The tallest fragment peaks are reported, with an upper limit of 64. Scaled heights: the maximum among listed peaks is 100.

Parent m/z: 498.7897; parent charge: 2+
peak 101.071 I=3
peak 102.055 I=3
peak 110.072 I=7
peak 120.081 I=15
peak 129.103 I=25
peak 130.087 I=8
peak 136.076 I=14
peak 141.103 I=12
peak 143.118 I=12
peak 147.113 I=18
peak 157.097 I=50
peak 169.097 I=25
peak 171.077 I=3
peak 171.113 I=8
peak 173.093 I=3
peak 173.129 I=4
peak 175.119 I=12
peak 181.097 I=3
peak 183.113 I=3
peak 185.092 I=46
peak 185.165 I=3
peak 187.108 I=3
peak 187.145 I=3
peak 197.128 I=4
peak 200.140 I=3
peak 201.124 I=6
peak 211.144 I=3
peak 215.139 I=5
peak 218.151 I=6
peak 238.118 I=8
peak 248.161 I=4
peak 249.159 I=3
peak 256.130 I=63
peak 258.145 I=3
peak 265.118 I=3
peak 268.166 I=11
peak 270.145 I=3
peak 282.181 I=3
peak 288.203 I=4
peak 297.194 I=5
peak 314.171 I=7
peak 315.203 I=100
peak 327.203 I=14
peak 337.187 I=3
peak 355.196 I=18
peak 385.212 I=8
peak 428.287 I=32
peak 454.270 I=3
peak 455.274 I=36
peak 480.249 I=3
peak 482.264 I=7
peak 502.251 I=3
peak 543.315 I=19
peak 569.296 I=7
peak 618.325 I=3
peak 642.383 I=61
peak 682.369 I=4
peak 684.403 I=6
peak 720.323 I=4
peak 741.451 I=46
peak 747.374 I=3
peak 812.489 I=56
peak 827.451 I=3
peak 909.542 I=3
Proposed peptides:
1) SPAVVDIPAK (prob. 0.99)
Mods: none
Monoisotopic mass: 995.5651 Da
Error: -0.3 ppm
Explained intensity: 83%
Cleavages seen: 9 of 9
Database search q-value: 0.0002
Source protein: Lipoprotein (VC_A0556, Q9KM33)
Measured neutral mass: 995.565 Da
Peak assignments:
147.113	y1
218.151	y2
315.203	y3
428.287	y4
543.315	y5
642.383	y6
741.451	y7
812.489	y8
909.542	y9
455.274	y9(2+)
185.092	b2
256.130	b3
355.196	b4
454.270	b5
569.296	b6
129.103	y1-H2O
130.087	y1-NH3
200.140	y2-H2O
201.124	y2-NH3
297.194	y3-H2O
238.118	b3-H2O
337.187	b4-H2O
157.097	a2
327.203	a4
141.103	int PA-CO
143.118	int AV-CO
169.097	int PA
171.113	int AV
211.144	int IP
268.166	int PAV
282.181	int IPA
314.171	int VVD
482.264	int PAVVD

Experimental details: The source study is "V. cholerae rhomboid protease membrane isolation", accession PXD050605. Sample: Vibrio cholerae O1 biovar El Tor str. N16961. Sample conditions: strain: N16961; material: membrane fraction; fraction: gel band 10. The digestion used trypsin. Run on Orbitrap Fusion Lumos.